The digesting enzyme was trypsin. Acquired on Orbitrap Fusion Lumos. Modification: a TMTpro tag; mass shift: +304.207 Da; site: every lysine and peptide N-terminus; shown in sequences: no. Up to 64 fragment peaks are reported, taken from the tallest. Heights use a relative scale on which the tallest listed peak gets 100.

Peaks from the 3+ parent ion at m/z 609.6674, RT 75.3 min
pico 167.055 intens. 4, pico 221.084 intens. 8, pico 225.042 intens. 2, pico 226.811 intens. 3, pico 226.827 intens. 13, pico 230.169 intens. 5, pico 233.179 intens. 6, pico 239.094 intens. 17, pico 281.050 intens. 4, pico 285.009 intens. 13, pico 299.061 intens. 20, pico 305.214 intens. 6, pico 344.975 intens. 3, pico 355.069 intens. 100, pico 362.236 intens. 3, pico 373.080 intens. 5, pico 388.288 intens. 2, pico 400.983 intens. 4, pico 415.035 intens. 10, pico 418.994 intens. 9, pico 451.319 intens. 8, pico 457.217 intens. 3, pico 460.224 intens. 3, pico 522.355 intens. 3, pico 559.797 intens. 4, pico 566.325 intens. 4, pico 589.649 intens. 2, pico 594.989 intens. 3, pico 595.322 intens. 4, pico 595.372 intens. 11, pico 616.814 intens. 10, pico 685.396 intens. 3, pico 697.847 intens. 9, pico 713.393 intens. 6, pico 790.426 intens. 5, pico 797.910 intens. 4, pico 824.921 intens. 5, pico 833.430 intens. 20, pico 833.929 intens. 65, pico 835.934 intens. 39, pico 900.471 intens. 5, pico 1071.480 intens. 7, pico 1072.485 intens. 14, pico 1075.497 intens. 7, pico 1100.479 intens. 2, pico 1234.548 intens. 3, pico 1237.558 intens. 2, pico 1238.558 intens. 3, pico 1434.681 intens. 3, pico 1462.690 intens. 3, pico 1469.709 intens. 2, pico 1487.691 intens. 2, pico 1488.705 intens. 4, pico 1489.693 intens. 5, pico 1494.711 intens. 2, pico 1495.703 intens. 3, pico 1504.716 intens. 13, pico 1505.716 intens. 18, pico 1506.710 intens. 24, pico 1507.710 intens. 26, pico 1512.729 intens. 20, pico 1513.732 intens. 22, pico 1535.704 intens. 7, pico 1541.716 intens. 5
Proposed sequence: GFGFITPADGSK + a sodium ion in place of a proton (+21.982 Da) (site open) [0.40]
Neutral mass: 1825.980 Da
Peaks accounted for: 305.214 = whole tag, 362.236 = b(1), 451.319 = y(1), 566.325 = b(3), 595.372 = y(3), 685.396 = a(4), 713.393 = b(4), 900.471 = y(6)